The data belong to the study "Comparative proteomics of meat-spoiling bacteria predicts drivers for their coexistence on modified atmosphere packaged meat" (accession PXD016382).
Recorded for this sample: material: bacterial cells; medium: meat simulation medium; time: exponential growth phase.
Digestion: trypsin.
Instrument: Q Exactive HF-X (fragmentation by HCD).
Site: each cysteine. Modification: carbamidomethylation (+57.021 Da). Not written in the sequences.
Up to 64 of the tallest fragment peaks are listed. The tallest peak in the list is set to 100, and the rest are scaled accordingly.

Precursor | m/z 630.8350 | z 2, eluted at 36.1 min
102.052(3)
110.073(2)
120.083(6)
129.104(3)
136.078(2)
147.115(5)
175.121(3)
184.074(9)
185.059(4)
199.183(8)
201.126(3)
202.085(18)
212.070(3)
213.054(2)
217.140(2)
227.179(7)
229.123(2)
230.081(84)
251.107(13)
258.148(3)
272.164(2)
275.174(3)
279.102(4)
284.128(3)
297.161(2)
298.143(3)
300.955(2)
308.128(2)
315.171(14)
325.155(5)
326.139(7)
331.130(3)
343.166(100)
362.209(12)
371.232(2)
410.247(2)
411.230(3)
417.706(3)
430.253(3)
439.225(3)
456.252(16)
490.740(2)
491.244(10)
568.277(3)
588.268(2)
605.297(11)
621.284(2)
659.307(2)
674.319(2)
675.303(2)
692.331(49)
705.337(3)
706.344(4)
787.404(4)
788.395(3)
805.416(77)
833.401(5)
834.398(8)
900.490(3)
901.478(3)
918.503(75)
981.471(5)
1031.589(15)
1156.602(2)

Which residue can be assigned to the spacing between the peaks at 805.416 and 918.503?
Spacing 113.087 -> leucine or isoleucine (L/I), residue mass 113.084.

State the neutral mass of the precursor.
Neutral mass = 2 × (m/z − 1.00728) = 1259.655 Da.

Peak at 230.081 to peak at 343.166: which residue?
Between the peaks lies a gap of 113.085, matching leucine or isoleucine (L/I), for which the residue mass is 113.084.

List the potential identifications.
NDIILSNESQK
Match confidence: 99%
Other contenders: none

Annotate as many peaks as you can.
y1-H2O 129.104, y1 147.115, internal-II-CO 199.183, internal-LS 201.126, a2 202.085, b2-H2O 212.070, b2-NH3 213.054, internal-II 227.179, internal-DI 229.123, b2 230.081, y2-NH3 258.148, y2 275.174, a3 315.171, b3-H2O 325.155, b3-NH3 326.139, internal-SNE 331.130, b3 343.166, y3 362.209, b4-NH3 439.225, b4 456.252, y5-NH3 588.268, y5 605.297, y6-H2O 674.319, y6-NH3 675.303, y6 692.331, y7-H2O 787.404, y7-NH3 788.395, y7 805.416, y8-H2O 900.490, y8-NH3 901.478, y8 918.503, y9 1031.589

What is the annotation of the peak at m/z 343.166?
For m/z 343.166, the assignment is b3: the first 3 residues (NDI), charge 1+.

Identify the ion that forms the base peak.
That peak, m/z 343.166, is b3: the first 3 residues (NDI), charge 1+.

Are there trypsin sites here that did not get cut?
No missed sites.